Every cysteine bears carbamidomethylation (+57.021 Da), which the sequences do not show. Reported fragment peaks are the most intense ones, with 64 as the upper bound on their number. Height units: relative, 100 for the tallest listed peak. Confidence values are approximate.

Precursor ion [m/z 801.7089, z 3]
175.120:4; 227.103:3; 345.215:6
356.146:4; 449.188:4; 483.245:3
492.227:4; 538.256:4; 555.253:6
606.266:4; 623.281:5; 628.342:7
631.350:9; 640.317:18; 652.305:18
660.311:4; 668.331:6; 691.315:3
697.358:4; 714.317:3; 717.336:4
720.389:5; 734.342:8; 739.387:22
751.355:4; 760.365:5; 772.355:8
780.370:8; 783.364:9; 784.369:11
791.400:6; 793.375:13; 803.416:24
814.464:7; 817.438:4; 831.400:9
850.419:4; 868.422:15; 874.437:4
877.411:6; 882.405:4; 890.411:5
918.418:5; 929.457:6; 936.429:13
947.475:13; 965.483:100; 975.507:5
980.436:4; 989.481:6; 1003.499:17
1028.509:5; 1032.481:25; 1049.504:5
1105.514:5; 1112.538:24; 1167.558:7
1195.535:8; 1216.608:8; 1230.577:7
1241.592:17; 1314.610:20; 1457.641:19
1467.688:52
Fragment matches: 175.120 y1 | 640.317 y6 | 739.387 y7 | 868.422 y8 | 965.483 y9 | 483.245 y9++ | 1112.538 y10 | 1241.592 y11 | 1467.688 y13 | 734.342 y13++ | 850.419 y8-H2O | 947.475 y9-H2O | 227.103 internal-PE | 356.146 internal-PEE
Suggested sequence: MLENYPSTPEEFPEVGAEAHR [90%]
Modifications: none
Elemental formula: C105H155N27O36S
Bonds covered: 8 of 20
Taxon: Toxoplasma gondii

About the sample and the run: Species in the dataset: Homo sapiens and Toxoplasma gondii RH. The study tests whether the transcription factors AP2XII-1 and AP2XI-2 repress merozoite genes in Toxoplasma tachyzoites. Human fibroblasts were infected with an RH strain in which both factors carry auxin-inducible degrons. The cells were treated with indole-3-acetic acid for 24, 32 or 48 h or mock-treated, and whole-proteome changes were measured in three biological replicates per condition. Recorded for this sample: strain: RH AP2XII-1 mAID / AP2XI-2 mAID; material: infected human foreskin fibroblast cells; genotype: AP2XII-1 and AP2XI-2 conditional double knockdown (auxin-inducible degron); treatment: indole-3-acetic acid (AP2 depletion); time: 48 h; medium: DMEM with 10% fetal bovine serum. Cleaved with trypsin. Measured on Q Exactive HF.